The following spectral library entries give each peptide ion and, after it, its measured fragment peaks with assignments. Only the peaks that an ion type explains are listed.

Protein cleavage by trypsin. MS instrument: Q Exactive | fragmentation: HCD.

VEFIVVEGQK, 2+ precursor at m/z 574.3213
(102.055, 17) (imm. E)
(120.081, 41) (imm. F)
(129.102, 11) (y1-H2O)
(130.086, 4) (y1-NH3)
(147.113, 11) (y1)
(171.149, 4) (VV-CO internal)
(186.088, 5) (GQ internal)
(199.144, 5) (VV internal)
(201.123, 95) (a2)
(229.117, 100) (b2)
(233.164, 34) (FI-CO internal)
(249.123, 6) (EF-CO internal)
(257.161, 5) (y2-H2O)
(258.144, 5) (y2-NH3)
(261.159, 21) (FI internal)
(277.119, 5) (EF internal)
(328.184, 3) (VVE internal)
(332.191, 35) (y3)
(360.227, 11) (FIV internal)
(376.185, 19) (b3)
(443.221, 8) (y4-H2O)
(461.230, 22) (y4)
(560.303, 32) (y5)
(659.369, 47) (y6)
(772.455, 20) (y7)
(919.521, 32) (y8)
Probability: 99%

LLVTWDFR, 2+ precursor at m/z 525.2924
(112.087, 4) (imm. R-NH3)
(120.080, 56) (imm. F)
(158.092, 12) (y1-NH3)
(159.091, 17) (imm. W)
(173.128, 22) (VT-CO internal)
(175.118, 31) (y1)
(183.112, 9) (VT-H2O internal)
(199.179, 100) (a2)
(201.123, 19) (VT internal)
(227.174, 53) (b2)
(288.133, 4) (TW internal)
(305.160, 8) (y2-NH3)
(322.186, 94) (y2)
(437.209, 8) (y3)
(606.252, 6) (y4-NH3)
(623.286, 15) (y4)
(724.339, 42) (y5)
(823.404, 49) (y6)
(936.481, 10) (y7)
Probability: 99%

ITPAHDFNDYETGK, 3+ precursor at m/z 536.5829
(102.055, 8) (imm. E)
(110.071, 93) (imm. H)
(120.080, 22) (imm. F)
(129.102, 53) (y1-H2O)
(130.086, 28) (y1-NH3)
(136.075, 100) (imm. Y)
(141.102, 12) (PA-CO internal)
(147.112, 46) (y1)
(169.097, 8) (PA internal)
(186.123, 15) (y2-H2O)
(187.143, 92) (a2)
(197.128, 16) (b2-H2O)
(204.133, 26) (y2)
(209.103, 16) (y4-NH3²⁺)
(215.138, 39) (b2)
(251.102, 18) (DY-CO internal)
(253.092, 21) (HD internal)
(279.096, 8) (DY internal)
(305.181, 39) (y3)
(306.155, 12) (PAH internal)
(416.212, 8) (y4-H2O)
(421.181, 15) (PAHD internal)
(434.225, 9) (y4)
(597.284, 18) (y5)
(613.256, 34) (y10²⁺)
(648.773, 8) (y11²⁺)
(697.302, 25) (y12²⁺)
(712.308, 10) (y6)
(826.351, 10) (y7)
(1088.440, 20) (y9)
Probability: 99%